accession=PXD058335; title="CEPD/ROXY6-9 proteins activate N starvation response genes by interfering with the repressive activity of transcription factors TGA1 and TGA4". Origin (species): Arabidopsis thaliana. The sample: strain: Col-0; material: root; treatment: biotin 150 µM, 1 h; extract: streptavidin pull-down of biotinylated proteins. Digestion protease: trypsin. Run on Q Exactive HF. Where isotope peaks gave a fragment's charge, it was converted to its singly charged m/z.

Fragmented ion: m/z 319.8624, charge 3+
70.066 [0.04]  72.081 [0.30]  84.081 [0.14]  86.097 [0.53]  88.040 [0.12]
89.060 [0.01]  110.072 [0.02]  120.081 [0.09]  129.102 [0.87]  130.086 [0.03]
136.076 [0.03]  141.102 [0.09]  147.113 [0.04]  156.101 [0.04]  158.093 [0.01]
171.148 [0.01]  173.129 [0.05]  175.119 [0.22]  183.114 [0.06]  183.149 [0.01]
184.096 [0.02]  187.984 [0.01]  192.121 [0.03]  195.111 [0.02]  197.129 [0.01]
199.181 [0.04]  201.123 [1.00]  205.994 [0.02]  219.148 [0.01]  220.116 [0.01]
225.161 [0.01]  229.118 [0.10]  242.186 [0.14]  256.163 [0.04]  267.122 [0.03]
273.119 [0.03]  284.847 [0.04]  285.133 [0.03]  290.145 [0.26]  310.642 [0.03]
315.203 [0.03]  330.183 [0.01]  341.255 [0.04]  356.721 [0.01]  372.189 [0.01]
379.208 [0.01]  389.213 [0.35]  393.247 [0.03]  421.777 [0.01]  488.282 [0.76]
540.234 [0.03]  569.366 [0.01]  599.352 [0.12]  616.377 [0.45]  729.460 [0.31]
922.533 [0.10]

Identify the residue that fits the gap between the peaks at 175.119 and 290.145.
Difference 115.026, in line with aspartate (D) (residue mass 115.027).

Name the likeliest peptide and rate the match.
DLLKVVDR
Probability correct: 99%

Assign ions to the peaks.
175.119 = y1+, 290.145 = y2+, 389.213 = y3+, 195.111 = y3++, 488.282 = y4+, 616.377 = y5+, 729.460 = y6+, 421.777 = y7++, 229.118 = b2+, 569.366 = b5+, 158.093 = y1-NH3+, 273.119 = y2-NH3+, 372.189 = y3-NH3+, 599.352 = y5-NH3+, 356.721 = y6-NH3++, 88.040 = a1+, 201.123 = a2+, 242.186 = int. LK, 341.255 = int. LKV, 72.081 = Imm-V, 84.081 = Imm-K-NH3, 86.097 = Imm-L/I

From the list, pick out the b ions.
b2 and b5.

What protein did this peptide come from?
Phenylalanine ammonia-lyase 2 (PAL2, P45724), residues 566 to 573 (not unique: other genes encoding it, 4).

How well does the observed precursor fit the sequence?
The mass error is -0.1 ppm, as the calculated m/z is 319.8624.

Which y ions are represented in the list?
y1, y2, y3, y4, y5, y6 and y7.